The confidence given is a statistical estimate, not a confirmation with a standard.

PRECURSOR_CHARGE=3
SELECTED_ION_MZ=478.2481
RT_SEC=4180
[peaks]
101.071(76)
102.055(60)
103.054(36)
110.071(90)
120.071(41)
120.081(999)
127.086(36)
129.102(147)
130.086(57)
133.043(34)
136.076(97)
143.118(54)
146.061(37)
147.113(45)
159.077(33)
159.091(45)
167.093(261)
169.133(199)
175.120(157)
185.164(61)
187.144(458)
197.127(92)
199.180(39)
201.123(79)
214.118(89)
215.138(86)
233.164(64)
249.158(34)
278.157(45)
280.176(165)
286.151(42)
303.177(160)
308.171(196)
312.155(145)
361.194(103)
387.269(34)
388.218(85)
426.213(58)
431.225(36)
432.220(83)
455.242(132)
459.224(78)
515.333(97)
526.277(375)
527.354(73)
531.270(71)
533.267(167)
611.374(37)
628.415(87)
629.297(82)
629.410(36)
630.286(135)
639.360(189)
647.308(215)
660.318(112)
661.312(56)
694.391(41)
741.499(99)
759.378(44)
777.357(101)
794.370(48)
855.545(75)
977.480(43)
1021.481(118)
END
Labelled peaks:
175.120: y1 +R
303.177: y2 +Q
432.220: y3 +E
533.267: y4 +T
647.308: y5 +N
308.171: b2 +(cam)-HI
455.242: b3 +F
526.277: b4 +A
639.360: b5 +L
286.151: y2-NH3
629.297: y5-H2O
630.286: y5-NH3
777.357: y6-NH3
167.093: a1
280.176: a2
101.071: imm. Q
102.055: imm. E
110.071: imm. H
120.081: imm. F
Peptide call: (cam)-HIFALFNTEQR 0.60; or H(cam)IFALFNTEQR 0.15
The doubt is over which residue is modified.

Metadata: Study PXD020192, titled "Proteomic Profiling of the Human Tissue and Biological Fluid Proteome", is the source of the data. Origin (species): Homo sapiens. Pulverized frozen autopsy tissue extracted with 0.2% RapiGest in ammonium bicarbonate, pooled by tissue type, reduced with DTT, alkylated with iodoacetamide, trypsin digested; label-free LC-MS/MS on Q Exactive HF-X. Proteins were digested with trypsin. Precursor fragmentation: HCD.